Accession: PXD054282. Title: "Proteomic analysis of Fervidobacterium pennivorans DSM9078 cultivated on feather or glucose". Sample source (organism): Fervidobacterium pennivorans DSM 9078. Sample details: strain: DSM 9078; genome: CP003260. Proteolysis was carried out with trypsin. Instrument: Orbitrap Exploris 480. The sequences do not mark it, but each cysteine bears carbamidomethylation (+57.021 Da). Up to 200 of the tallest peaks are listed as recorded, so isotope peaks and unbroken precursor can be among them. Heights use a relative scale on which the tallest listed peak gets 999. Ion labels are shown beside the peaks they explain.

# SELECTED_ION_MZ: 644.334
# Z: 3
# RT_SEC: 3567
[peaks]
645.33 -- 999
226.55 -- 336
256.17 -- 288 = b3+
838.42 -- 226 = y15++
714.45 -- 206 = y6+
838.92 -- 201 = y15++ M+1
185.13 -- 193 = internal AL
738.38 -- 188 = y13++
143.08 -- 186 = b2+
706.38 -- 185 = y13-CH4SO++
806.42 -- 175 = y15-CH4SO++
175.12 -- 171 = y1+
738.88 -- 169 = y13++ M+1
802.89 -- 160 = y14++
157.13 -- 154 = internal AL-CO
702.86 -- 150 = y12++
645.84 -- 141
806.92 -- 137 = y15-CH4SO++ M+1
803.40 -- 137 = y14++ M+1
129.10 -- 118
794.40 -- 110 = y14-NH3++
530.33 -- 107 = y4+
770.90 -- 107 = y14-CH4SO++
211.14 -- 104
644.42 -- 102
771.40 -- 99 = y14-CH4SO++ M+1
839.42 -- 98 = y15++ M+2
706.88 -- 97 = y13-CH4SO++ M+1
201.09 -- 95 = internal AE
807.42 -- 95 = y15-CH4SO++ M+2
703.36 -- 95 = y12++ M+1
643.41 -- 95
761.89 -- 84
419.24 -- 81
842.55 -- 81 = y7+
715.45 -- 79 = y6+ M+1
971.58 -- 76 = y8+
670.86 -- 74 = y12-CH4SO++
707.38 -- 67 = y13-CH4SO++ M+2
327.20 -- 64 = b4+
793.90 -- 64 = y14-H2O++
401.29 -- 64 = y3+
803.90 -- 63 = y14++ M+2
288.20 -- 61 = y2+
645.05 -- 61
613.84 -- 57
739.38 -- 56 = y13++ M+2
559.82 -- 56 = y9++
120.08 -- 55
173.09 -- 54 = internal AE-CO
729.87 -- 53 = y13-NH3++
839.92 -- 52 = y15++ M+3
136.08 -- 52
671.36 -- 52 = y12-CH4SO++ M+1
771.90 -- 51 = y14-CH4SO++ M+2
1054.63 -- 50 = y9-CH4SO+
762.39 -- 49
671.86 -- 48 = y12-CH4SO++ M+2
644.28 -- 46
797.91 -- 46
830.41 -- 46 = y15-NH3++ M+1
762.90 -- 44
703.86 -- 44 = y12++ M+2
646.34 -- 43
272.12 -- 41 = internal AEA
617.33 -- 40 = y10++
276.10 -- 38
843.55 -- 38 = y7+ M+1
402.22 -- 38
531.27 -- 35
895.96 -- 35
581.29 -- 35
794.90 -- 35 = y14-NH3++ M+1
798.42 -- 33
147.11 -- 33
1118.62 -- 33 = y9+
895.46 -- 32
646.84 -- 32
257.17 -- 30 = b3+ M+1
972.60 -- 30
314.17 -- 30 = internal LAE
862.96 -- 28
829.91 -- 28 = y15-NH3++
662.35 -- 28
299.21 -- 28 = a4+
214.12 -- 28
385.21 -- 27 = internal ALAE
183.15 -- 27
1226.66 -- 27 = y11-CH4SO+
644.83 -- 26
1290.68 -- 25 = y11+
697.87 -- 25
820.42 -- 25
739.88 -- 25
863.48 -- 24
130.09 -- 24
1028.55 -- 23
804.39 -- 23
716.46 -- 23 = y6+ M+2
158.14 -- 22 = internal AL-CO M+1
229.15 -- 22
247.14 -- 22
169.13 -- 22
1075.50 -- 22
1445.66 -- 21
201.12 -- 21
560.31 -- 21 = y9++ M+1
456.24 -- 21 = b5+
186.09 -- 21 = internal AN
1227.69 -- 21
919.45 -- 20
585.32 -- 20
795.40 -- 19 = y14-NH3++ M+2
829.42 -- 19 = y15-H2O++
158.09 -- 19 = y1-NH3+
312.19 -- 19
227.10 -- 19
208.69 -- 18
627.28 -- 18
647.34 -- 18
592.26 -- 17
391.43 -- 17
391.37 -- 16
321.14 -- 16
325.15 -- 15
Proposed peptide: AALAEANGDM(ox)EKAIEILR (secure, 99%)
PTMs: oxidation on M10
Molecular formula: C81H139N23O29S
Theoretical neutral mass: 1929.9830 Da
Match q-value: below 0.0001
Protein's organism: Fervidobacterium pennivorans
Order taken from the database: A13-I14